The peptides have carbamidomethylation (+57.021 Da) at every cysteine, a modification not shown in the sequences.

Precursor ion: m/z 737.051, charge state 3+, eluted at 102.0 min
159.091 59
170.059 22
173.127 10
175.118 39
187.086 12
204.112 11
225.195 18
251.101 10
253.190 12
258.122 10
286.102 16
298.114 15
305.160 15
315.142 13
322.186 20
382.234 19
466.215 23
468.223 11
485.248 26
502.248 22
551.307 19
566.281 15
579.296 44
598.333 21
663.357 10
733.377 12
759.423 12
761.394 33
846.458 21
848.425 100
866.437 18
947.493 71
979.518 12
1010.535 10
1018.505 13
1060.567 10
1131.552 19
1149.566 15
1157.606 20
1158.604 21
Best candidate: AWAHLPGLTDSLVSYLYFR
Conf.: very high, 99%
Other contenders: n/a
Modifications: none; Elemental formula: C106H153N25O27; Theoretical neutral mass: 2208.1368 Da; Bond coverage: 13 of 18; Protein: Putative DNA polymerase IV, family X (N-terminal) (NITMOv2_3557, A0A0K2GGJ0); Taxon: Nitrospira moscoviensis; Order taken from the database: A1-W2, A3-H4, P6-G7, D10-S11, L12-V13
Fragment ions:
| m/z | ion |
|---|---|
| 175.118 | y1 |
| 322.186 | y2 |
| 485.248 | y3 |
| 598.333 | y4 |
| 761.394 | y5 |
| 848.425 | y6 |
| 1060.567 | y8 |
| 258.122 | b2 |
| 466.215 | b4 |
| 579.296 | b5 |
| 733.377 | b7 |
| 846.458 | b8 |
| 947.493 | b9 |
| 1149.566 | b11 |
| 305.160 | y2-NH3 |
| 468.223 | y3-NH3 |
| 1131.552 | b11-H2O |
| 566.281 | b11-H2O(2+) |
| 551.307 | a5 |
| 251.101 | internal SY |
| 159.091 | imm W |

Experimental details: Organism of origin: Nitrospira moscoviensis. Sample conditions: run type: fraction series; strain: M-1; genome: NZ_CP011801.1; material: cells; medium: NOB mineral salts medium with nitrite; setting: membrane bioreactor, steady state; extract: soluble protein fraction, high pH reversed-phase fractionated; fraction: high pH fraction 8. Proteolysis was carried out with trypsin. The mass spectrometer used for acquisition was Q Exactive.